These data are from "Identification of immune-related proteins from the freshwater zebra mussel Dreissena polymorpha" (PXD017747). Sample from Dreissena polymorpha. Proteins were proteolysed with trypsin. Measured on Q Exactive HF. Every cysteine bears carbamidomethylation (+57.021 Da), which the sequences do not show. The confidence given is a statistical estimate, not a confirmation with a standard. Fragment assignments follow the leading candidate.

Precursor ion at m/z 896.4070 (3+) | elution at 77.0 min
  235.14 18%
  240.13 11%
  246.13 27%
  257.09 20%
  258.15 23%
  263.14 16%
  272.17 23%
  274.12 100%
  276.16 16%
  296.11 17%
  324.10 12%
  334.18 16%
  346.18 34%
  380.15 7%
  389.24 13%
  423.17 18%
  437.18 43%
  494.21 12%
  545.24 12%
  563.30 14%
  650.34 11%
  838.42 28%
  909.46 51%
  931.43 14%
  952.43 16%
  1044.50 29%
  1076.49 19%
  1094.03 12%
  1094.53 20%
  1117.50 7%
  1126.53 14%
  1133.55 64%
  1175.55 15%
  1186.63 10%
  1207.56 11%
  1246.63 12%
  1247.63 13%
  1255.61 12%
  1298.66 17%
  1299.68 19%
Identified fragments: 276.16 y2, 389.24 y3, 563.30 y5, 650.34 y6, 838.42 y8, 909.46 y9, 1076.49 y19(2+), 1207.56 y21(2+), 274.12 b2, 437.18 b3, 258.15 y2-H2O, 1133.55 y11-NH3, 1117.50 y20-NH3(2+), 246.13 a2, 235.14 internal YV-CO, 263.14 internal YV, 296.11 internal CY-CO, 324.10 internal CY, 334.18 internal YVA, 423.17 internal CYV, 494.21 internal CYVA
Best hit: LCYVALDFEQEMQIASTSSSLEK plus a potassium ion in place of a proton (+37.956 Da), site not determined
Estimated confidence: 0.40
Neutral mass: 2686.199 Da